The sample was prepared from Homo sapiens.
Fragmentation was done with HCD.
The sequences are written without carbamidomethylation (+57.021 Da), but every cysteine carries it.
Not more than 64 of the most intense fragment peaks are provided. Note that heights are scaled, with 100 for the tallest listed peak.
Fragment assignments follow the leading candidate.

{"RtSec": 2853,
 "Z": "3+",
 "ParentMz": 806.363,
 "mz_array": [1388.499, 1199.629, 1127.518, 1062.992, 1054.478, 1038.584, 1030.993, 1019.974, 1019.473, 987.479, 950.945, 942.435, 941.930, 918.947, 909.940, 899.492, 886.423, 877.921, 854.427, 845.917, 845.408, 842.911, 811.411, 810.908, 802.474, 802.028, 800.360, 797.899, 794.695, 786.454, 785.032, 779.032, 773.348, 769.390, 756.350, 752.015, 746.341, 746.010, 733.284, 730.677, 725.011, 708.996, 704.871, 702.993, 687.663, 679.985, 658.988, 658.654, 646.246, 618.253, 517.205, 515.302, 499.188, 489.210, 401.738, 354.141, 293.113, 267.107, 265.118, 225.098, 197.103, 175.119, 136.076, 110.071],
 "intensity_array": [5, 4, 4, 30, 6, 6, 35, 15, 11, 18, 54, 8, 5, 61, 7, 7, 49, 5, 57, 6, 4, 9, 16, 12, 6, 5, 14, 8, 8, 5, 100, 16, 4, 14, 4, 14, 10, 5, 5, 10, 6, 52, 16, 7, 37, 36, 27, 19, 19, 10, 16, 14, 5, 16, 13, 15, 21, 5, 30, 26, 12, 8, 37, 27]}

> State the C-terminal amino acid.
That is arginine (R).

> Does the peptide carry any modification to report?
Affirmative: oxidation on M7.

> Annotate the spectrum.
785.03 [precursor-CH4SO 3+], 918.95 [y15-CH4SO 2+], 854.43 [y14-CH4SO 2+], 950.95 [y15 2+], 709.00 [y17 3+], 886.42 [y14 2+], 136.08 [immonium Y], 679.99 [y16 3+], 1030.99 [y17-CH4SO 2+], 1062.99 [y17 2+], 265.12 [a2], 110.07 [immonium H], 293.11 [b2], 646.25 [b5], 987.48 [y16-CH4SO 2+], 489.21 [a4], 517.21 [b4], 811.41 [y13-CH4SO 2+ 13C], 704.87 [y11 2+], 354.14 [internal-ESH], 1019.97 [y16 2+ 13C], 515.30 [y8 2+], 800.36 [precursor-H2O 3+], 769.39 [y12 2+], 752.02 [y18 3+], 401.74 [y6 2+], 810.91 [y13-CH4SO 2+], 1019.47 [y16 2+], 618.25 [a5], 842.91 [y13 2+], 175.12 [y1], 942.44 [y15-NH3 2+], 899.49 [y7-NH3], 1054.48 [y17-NH3 2+], 802.47 [y6], 499.19 [b4-H2O], 733.28 [b6], 1388.50 [b11], 941.93 [y15-H2O 2+], 877.92 [y14-NH3 2+], 1127.52 [y18 2+]

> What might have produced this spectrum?
1. YESHESM[Oxidation]ESYELNPFINRR	99%